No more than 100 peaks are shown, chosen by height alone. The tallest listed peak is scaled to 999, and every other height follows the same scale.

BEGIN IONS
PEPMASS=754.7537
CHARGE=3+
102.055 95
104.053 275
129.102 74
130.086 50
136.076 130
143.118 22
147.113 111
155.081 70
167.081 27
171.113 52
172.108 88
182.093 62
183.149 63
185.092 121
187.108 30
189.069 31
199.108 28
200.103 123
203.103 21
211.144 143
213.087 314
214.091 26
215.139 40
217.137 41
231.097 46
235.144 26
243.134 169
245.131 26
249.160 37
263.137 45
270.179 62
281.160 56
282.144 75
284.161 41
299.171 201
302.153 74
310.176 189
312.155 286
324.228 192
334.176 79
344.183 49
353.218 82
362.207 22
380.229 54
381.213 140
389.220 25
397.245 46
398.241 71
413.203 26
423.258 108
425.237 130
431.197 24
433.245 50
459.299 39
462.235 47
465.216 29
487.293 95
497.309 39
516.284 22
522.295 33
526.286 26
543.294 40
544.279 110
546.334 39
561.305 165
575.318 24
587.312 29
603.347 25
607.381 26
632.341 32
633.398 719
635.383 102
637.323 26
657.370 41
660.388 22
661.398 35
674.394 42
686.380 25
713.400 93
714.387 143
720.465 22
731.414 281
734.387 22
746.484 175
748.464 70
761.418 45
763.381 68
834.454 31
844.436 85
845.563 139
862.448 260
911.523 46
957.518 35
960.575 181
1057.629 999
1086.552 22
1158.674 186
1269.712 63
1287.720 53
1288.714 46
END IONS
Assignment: QAVVYLGMIETPDVLPLLYK
P(correct): 99%
Alternatives: none close
Modified residues: none
Molecular formula: C107H172N22O29S
Monoisotopic mass: 2261.2381 Da
Mass error: +0.5 ppm
Intensity explained: 86%
Protein match: Uncharacterized protein YpgR (ypgR, P54169)
Position in protein: 254-273
Precursor neutral mass: 2261.239 Da
Peak assignments: y1 at 147.113 | y2 at 310.176 | y3 at 423.258 | y5 at 633.398 | y6 at 746.484 | y8 at 960.575 | y9 at 1057.629 | y10 at 1158.674 | y11 at 1287.720 | b2 at 200.103 | b3 at 299.171 | b4 at 398.241 | b5 at 561.305 | b6 at 674.394 | b7 at 731.414 | b8 at 862.448 | y1-H2O at 129.102 | y1-NH3 at 130.086 | y11-H2O at 1269.712 | b2-H2O at 182.093 | b3-H2O at 281.160 | b3-NH3 at 282.144 | b4-H2O at 380.229 | b4-NH3 at 381.213 | b5-H2O at 543.294 | b5-NH3 at 544.279 | b6-NH3 at 657.370 | b7-H2O at 713.400 | b7-NH3 at 714.387 | b8-H2O at 844.436 | b9-H2O at 957.518 | b10-H2O at 1086.552 | a2 at 172.108 | a8 at 834.454 | internal-AV-CO at 143.118 | internal-AV at 171.113 | internal-LP-CO at 183.149 | internal-PD-CO at 185.092 | internal-GM at 189.069 | internal-TP at 199.108 | internal-ET-CO at 203.103 | internal-LP at 211.144 | internal-PD at 213.087 | internal-IE-CO at 215.139 | internal-MI-CO at 217.137 | internal-ET at 231.097 | internal-VY-CO at 235.144 | internal-IE at 243.134 | internal-MI at 245.131 | internal-VY at 263.137 | internal-AVV at 270.179 | internal-LGM at 302.153 | internal-PDV at 312.155 | internal-LPL at 324.228 | internal-YLG at 334.176 | internal-IET at 344.183 | internal-VVY at 362.207 | internal-TPDV at 413.203 | internal-PDVL at 425.237 | internal-GMIE at 431.197 | internal-AVVY at 433.245 | internal-YLGM at 465.216 | internal-PLLY at 487.293 | internal-PDVLP at 522.295 | E immonium at 102.055 | M immonium at 104.053 | Y immonium at 136.076 | internal-PD M+1 at 214.091 | y11 M+1 at 1288.714

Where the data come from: The biological source of the sample is Bacillus subtilis subsp. subtilis str. 168. Conditions of this sample: strain: 168. The protein sample was treated with trypsin for digestion. The mass spectrometer was Q Exactive.